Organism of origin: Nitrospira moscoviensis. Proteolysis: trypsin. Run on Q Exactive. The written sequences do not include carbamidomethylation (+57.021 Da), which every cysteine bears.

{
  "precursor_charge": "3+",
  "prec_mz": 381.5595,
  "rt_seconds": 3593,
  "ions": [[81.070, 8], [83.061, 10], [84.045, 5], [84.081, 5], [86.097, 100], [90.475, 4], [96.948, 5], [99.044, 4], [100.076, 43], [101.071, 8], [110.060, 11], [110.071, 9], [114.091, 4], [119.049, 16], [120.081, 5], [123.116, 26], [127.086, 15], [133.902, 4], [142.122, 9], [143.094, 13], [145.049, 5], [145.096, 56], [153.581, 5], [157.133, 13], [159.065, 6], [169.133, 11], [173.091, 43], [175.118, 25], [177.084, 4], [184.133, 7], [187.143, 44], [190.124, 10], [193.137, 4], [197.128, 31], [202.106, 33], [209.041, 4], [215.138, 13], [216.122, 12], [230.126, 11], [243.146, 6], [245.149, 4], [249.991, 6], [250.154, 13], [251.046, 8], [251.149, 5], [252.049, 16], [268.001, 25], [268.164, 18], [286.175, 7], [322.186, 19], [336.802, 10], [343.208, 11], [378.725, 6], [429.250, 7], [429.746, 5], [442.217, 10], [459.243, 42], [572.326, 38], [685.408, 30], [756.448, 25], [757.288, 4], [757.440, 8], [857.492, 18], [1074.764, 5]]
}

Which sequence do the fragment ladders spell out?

The precursor ion at m/z 381.5595 carries charge 3+, so its neutral mass is 1141.657 Da.

We read the y series from the C-terminus, starting from water plus a proton (19.018):
y1 175.118: +156.100 = R
y2 322.186: +147.068 = F
y3 459.243: +137.057 = H
y4 572.326: +113.083 = L/I
y5 685.408: +113.082 = L/I
y6 756.448: +71.040 = A
y7 857.492: +101.044 = T
Beyond the last y ion, up to the whole peptide (MH+): 285.17 = a gap of unknown composition

Take a proton (1.007) as the start and read the b series from the N-terminus:
b2 173.091: +172.084 = perhaps A + T (order unknown)
b3 286.175: +113.084 = L/I

Together the steps give {172.084}LTALLHFR, with each open stretch written as its mass. L is written for L/I.

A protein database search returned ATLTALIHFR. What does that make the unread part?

The gap of 172.084 is AT, calculated 172.085.
Whole peptide: calculated 1141.661 Da, measured 1141.657.

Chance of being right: 99%
Peak identities: 86.097 Imm-L/I; 110.071 Imm-H; 120.081 Imm-F; 145.096 a2; 173.091 b2; 175.118 y1; 187.143 internal-TL-CO; 197.128 internal-TL-H2O; 215.138 internal-TL; 230.126 y3++; 251.149 internal-IH; 268.164 b3-H2O; 286.175 b3; 322.186 y2; 343.208 y5++; 378.725 y6++; 429.250 y7++; 442.217 y3-NH3; 459.243 y3; 572.326 y4; 685.408 y5; 756.448 y6; 857.492 y7